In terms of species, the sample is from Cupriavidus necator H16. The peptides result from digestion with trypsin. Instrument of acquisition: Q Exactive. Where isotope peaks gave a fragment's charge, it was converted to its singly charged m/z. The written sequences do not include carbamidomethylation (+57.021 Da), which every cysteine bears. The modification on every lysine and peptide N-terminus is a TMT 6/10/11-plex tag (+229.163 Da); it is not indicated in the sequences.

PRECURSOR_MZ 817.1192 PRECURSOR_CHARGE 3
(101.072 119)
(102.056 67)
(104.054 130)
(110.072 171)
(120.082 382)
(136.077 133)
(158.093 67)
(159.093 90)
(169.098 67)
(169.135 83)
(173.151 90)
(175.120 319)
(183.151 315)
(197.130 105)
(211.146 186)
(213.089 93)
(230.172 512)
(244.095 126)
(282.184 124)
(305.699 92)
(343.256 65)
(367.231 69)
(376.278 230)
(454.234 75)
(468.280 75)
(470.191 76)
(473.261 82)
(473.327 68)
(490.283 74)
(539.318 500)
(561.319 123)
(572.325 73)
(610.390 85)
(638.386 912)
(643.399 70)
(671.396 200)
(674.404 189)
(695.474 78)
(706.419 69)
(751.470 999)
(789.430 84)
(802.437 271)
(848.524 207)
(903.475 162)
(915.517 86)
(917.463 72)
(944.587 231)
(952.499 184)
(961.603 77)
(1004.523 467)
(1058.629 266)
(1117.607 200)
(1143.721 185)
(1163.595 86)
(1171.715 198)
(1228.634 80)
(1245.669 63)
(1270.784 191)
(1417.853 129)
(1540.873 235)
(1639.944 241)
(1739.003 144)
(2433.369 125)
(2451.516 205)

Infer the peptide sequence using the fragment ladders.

The precursor ion at m/z 817.1192 carries charge 3+, so its neutral mass is 2448.336 Da.

y series, read from the C-terminus, beginning at water plus a proton (19.018):
y1 175.120: +156.102 = R
y 490.283: +315.163 = a gap, left open
y 561.319: +71.036 = A
y 674.404: +113.085 = L/I
y 789.430: +115.026 = D
y 903.475: +114.045 = N
y 1004.523: +101.048 = T
y 1117.607: +113.084 = L/I
y 1245.669: +128.062 = Q
Intact peptide (MH+) less the final y ion: 1203.67 = a gap, left open

Starting from a proton (1.007), the b series reads from the N-terminus:
b1 367.231: +366.224 = H with the terminal +229.16
b2 468.280: +101.049 = T
b3 539.318: +71.038 = A
b4 638.386: +99.068 = V
b5 751.470: +113.084 = L/I
b6 848.524: +97.054 = P
b7 961.603: +113.079 = L/I

Joining the ladders at b 961.603 and y 1245.669: 243.08 = perhaps D + Q, or E + N (order unknown)

Result: HTAVLPL<243.08>QLTNDLA<315.163>R, incomplete where a mass is shown. Mass does not tell L from I, so L stands for either.

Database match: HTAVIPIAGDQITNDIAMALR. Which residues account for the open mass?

AGD accounts for the 243.08 gap (calc. 243.086).
MAL accounts for the 315.163 gap (calc. 315.162).
The peptide's calculated mass is 2448.336 Da.

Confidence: near certain, 99%
Fragment annotation: 101.072 is Imm-Q, 104.054 is Imm-M, 110.072 is Imm-H, 158.093 is y1-NH3, 175.120 is y1, 183.151 is internal-IP-CO, 211.146 is internal-IP, 230.172 is cleaved tag, 244.095 is internal-DQ, 282.184 is internal-PIA, 367.231 is b1, 454.234 is internal-PIAGD, 468.280 is b2, 473.261 is y4-NH3, 490.283 is y4, 539.318 is b3, 561.319 is y5, 610.390 is a4, 638.386 is b4, 674.404 is y6, 751.470 is b5, 789.430 is y7, 848.524 is b6, 903.475 is y8, 961.603 is b7, 1004.523 is y9, 1117.607 is y10, 1228.634 is y11-NH3, 1245.669 is y11